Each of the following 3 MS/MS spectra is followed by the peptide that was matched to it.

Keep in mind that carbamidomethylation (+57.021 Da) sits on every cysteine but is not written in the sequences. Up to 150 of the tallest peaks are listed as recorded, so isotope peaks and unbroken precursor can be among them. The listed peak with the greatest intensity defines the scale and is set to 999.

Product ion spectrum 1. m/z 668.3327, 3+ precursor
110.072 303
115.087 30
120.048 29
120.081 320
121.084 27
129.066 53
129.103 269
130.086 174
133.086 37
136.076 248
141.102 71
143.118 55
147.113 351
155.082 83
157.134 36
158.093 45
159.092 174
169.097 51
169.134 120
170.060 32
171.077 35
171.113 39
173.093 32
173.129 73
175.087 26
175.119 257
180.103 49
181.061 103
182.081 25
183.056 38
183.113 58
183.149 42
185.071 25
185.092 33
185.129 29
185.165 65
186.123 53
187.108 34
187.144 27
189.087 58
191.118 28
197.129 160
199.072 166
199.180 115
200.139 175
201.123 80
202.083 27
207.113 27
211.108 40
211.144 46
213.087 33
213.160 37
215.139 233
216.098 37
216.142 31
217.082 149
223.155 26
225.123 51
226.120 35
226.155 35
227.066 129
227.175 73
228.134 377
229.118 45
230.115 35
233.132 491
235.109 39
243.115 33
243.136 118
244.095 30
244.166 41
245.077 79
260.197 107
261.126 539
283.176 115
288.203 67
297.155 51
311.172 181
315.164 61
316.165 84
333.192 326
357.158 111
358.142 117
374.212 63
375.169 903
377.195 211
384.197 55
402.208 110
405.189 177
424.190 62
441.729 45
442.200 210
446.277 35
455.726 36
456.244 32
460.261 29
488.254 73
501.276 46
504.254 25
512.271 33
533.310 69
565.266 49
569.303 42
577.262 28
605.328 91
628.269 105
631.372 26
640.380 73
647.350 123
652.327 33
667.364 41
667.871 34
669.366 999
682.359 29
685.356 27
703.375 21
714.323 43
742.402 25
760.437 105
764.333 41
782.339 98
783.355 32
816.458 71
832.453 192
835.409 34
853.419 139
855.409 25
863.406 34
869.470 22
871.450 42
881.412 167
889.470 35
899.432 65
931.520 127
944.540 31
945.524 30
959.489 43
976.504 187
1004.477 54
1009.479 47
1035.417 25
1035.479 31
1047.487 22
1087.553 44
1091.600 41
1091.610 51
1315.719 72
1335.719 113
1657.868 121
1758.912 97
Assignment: EDTGSRPGVQSEINSIWK, confident
Monoisotopic mass: 2001.9756 Da
Ion assignments: 147.113 y1 | 333.192 y2 | 446.277 y3 | 533.310 y4 | 647.350 y5 | 760.437 y6 | 889.470 y7 | 976.504 y8 | 1657.868 y15 | 1758.912 y16 | 245.077 b2 | 129.103 y1-H2O | 130.086 y1-NH3 | 316.165 y2-NH3 | 959.489 y8-NH3 | 1087.553 y9-NH3 | 227.066 b2-H2O | 628.269 b6-H2O | 782.339 b8-H2O | 881.412 b9-H2O | 1009.479 b10-H2O | 217.082 a2 | 297.155 int(VQS-H2O) | 315.164 int(VQS) | 402.208 int(TGSR) | 159.092 immonium W

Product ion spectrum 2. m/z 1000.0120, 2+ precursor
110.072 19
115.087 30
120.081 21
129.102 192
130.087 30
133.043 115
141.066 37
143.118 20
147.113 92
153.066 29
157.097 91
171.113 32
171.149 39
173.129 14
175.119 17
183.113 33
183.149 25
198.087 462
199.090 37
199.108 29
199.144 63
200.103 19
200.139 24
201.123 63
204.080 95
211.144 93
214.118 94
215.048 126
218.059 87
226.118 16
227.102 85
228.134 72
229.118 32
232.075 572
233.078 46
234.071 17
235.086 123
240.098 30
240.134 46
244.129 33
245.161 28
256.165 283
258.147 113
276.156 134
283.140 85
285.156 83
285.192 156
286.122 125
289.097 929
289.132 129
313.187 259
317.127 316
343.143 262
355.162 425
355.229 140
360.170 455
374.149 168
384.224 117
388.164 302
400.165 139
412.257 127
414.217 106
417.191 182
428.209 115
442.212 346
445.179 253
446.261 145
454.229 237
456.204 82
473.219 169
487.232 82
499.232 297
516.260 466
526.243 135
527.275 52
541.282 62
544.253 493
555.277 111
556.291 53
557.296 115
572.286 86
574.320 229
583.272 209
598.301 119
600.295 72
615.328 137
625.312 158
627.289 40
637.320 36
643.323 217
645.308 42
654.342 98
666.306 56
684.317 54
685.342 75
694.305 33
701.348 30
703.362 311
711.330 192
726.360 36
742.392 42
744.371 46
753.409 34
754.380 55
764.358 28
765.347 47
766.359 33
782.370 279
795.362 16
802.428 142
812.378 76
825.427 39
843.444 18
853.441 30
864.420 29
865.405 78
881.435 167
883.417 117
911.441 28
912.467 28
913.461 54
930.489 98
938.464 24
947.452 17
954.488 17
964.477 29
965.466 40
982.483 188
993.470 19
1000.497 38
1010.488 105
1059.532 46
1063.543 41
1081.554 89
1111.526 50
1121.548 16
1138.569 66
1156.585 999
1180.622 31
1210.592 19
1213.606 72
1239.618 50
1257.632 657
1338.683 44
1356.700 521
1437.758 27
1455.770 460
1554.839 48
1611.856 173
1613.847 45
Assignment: ACGVGVVVTPEQVEQAVEK, confident
Monoisotopic mass: 1998.0092 Da
Ion assignments: 147.113 y1 | 276.156 y2 | 446.261 y4 | 574.320 y5 | 703.362 y6 | 802.428 y7 | 930.489 y8 | 1059.532 y9 | 1156.585 y10 | 1257.632 y11 | 1356.700 y12 | 1455.770 y13 | 1554.839 y14 | 1611.856 y15 | 232.075 b2 | 289.097 b3 | 388.164 b4 | 544.253 b6 | 643.323 b7 | 742.392 b8 | 843.444 b9 | 129.102 y1-H2O | 130.087 y1-NH3 | 258.147 y2-H2O | 557.296 y5-NH3 | 913.461 y8-NH3 | 1138.569 y10-H2O | 1239.618 y11-H2O | 1338.683 y12-H2O | 1437.758 y13-H2O | 526.243 b6-H2O | 625.312 b7-H2O | 825.427 b9-H2O | 204.080 a2 | 360.170 a4 | 516.260 a6 | 615.328 a7 | 143.118 int(AV-CO) | 157.097 int(GV) | 171.113 int(AV) | 171.149 int(VV-CO) | 173.129 int(VT-CO) | 183.113 int(VT-H2O) | 199.108 int(TP) | 199.144 int(VV) | 200.103 int(QA) | 200.139 int(QV-CO) | 201.123 int(VT) | 214.118 int(GVG) | 218.059 int(CG) | 227.102 int(PE) | 228.134 int(QV) | 229.118 int(VE) | 256.165 int(VGV) | 313.187 int(GVGV) | 317.127 int(CGV) | 355.162 int(PEQ) | 374.149 int(CGVG) | 454.229 int(PEQV) | 583.272 int(PEQVE) | 711.330 int(PEQVEQ) | 133.043 immonium C(cam) | 233.078 b2 13C

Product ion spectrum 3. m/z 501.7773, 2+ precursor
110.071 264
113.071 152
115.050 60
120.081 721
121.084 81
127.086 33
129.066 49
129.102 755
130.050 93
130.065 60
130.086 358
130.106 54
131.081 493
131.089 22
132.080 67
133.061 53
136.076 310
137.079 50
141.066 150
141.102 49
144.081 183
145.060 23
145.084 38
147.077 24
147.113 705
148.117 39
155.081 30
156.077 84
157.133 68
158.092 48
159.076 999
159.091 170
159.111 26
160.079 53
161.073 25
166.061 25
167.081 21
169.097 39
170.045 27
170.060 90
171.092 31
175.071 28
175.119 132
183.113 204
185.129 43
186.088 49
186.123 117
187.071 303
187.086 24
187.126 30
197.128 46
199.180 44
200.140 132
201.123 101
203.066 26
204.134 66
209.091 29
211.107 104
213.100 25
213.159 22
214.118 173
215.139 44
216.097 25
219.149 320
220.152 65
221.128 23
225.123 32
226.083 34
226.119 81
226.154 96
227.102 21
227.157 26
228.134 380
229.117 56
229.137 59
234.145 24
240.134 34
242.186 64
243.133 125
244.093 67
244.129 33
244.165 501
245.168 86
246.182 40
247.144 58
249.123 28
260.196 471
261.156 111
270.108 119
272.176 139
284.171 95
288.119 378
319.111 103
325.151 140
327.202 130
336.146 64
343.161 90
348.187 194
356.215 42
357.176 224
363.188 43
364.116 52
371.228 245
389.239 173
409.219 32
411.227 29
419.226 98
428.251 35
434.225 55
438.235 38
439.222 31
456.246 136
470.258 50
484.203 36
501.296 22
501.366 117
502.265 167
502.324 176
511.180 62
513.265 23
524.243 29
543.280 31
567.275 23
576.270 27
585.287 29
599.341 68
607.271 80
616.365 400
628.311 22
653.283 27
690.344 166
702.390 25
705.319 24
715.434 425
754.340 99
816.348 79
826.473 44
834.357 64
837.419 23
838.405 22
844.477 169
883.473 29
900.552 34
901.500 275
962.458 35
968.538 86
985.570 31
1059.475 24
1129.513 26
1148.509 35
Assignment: TGEVNLELK, confident
Monoisotopic mass: 1001.5393 Da
Ion assignments: 147.113 y1 | 260.196 y2 | 389.239 y3 | 616.365 y5 | 715.434 y6 | 844.477 y7 | 901.500 y8 | 159.076 b2 | 288.119 b3 | 129.102 y1-H2O | 130.086 y1-NH3 | 242.186 y2-H2O | 371.228 y3-H2O | 599.341 y5-NH3 | 826.473 y7-H2O | 141.066 b2-H2O | 270.108 b3-H2O | 484.203 b5-NH3 | 131.081 a2 | 325.151 int(EVN-H2O) | 327.202 int(VNL) | 343.161 int(EVN) | 356.215 int(LEL) | 357.176 int(NLE) | 456.246 int(EVNL) | 470.258 int(NLEL) | 131.089 y1-NH3 13C | 148.117 y1 13C | 160.079 b2 13C

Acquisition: The study covers Spodoptera frugiperda and Trichoplusia ni. Digestion was done with trypsin. The software merged each recognised isotope cluster into one peak at charge 1.